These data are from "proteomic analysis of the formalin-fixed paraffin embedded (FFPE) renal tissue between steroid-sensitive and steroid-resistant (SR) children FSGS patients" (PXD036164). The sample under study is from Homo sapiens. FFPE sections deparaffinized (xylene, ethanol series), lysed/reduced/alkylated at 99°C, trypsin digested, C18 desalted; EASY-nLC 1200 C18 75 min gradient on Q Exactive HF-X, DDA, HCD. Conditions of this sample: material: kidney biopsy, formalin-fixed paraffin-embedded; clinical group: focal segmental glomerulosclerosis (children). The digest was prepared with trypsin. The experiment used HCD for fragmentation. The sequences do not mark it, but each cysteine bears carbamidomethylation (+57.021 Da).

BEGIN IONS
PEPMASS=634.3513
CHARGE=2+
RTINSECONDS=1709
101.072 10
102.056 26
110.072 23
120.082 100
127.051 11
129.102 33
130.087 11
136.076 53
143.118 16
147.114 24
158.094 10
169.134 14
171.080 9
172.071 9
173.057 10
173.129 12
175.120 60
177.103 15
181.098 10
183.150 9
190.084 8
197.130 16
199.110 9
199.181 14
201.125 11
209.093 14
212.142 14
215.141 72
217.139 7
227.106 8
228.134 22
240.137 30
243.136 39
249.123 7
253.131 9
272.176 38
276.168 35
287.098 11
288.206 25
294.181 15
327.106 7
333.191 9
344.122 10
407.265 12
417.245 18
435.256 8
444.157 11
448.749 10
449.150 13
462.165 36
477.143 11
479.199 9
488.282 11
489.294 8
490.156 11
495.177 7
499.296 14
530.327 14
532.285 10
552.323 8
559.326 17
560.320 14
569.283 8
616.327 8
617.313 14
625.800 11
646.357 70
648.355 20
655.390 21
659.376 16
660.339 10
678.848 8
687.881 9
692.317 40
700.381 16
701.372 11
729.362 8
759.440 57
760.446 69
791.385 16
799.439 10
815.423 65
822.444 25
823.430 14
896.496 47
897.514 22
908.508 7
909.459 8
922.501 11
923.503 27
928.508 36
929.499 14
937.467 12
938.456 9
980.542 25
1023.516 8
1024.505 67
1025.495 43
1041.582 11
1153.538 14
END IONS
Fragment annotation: 175.120 (y1) | 272.176 (y2) | 499.296 (y4) | 655.390 (y5) | 815.423 (y6) | 928.508 (y7) | 1041.582 (y8) | 227.106 (b2) | 158.094 (y1-NH3) | 209.093 (b2-H2O) | 435.256 (b4-H2O) | 102.056 (a1) | 199.110 (a2)
Rank 1: EPIICK(+27.99)NIPR [probable]
Mods: formylation on K6; Chemical formula: C55H94N16O16S; Monoisotopic mass: 1266.6754 Da; Share of listed intensity explained: 16%; Bonds covered: 7 of 9; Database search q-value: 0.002; Observed mass: 1266.688 Da